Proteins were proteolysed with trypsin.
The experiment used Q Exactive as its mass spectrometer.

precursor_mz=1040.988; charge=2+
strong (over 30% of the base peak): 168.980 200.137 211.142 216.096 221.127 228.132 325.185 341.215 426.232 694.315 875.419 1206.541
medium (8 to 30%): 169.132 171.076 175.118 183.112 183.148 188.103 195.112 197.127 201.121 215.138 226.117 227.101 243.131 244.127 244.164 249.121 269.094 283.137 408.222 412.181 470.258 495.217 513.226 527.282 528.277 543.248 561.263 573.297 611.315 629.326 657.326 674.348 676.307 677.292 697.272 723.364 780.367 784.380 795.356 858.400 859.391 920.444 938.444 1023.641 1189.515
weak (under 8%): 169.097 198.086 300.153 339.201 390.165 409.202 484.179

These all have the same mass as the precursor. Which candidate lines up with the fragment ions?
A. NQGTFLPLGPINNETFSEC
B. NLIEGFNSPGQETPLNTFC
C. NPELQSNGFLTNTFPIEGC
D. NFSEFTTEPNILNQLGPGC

The peptide is NLIEGFNSPGQETPLNTFC (B). Looking at matched b and y ions, we get 0 for A, 11 for B, 0 for C and 0 for D.

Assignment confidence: 0.99
Fragment assignments:
- 183.148: int(PL-CO)
- 188.103: int(NT-CO)
- 198.086: int(NT-H2O)
- 200.137: a2
- 211.142: int(PL)
- 215.138: int(IE-CO)
- 216.096: int(NT)
- 221.127: int(TF-CO)
- 228.132: b2
- 243.131: int(IE)
- 249.121: int(TF)
- 269.094: y2
- 283.137: int(PGQ)
- 300.153: int(IEG)
- 325.185: int(PLN)
- 341.215: b3
- 412.181: int(PGQE)
- 426.232: int(TPLN)
- 470.258: b4
- 484.179: y4
- 513.226: int(PGQET)
- 527.282: b5
- 573.297: int(PLNTF)
- 657.326: b6-NH3
- 674.348: b6
- 676.307: y6-H2O
- 677.292: y6-NH3
- 694.315: y6
- 795.356: y7
- 858.400: b8-NH3
- 875.419: b8
- 1189.515: y11-NH3
- 1206.541: y11